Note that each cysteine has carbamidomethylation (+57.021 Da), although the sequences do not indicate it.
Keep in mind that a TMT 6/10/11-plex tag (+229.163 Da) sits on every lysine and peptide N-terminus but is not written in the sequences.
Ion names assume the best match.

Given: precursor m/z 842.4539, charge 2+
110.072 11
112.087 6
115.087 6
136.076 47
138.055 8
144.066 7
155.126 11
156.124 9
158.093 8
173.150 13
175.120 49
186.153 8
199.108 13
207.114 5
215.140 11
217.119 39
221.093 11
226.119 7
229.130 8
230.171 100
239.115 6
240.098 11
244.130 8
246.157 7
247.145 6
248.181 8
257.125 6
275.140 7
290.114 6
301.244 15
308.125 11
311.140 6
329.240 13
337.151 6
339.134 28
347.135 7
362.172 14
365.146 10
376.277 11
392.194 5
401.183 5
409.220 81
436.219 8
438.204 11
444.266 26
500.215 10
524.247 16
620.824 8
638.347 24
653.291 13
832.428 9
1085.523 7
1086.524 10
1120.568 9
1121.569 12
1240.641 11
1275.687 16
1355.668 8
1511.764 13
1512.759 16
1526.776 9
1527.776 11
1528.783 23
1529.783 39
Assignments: 175.12 -> y1 | 246.16 -> y2 | 409.22 -> y3 | 524.25 -> y4 | 653.29 -> y5 | 1240.64 -> y8 | 620.82 -> y8^2 | 1355.67 -> y9 | 329.24 -> b1 | 444.27 -> b2 | 1275.69 -> b7 | 638.35 -> b7^2 | 158.09 -> y1-17 | 229.13 -> y2-17 | 392.19 -> y3-17 | 301.24 -> a1 | 112.09 -> immonium R-17 | 136.08 -> immonium Y | 230.17 -> cleaved tag
Candidates:
  VN[Deamidated]KTEEDYAR (99%)
Chemical formula: C67[13C]8H120N16[15N]2O25
Calculated monoisotopic mass: 1682.8881 Da
Intensity explained: 48%
From protein: Protein CREG1 (Creg1, O88668)
Organism: Mus musculus
Measured neutral mass: 1682.893 Da
Order taken from the database: K3-E5

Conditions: Sample species: Mus musculus. Sample conditions: strain: C57BL/6J; material: pancreatic islets.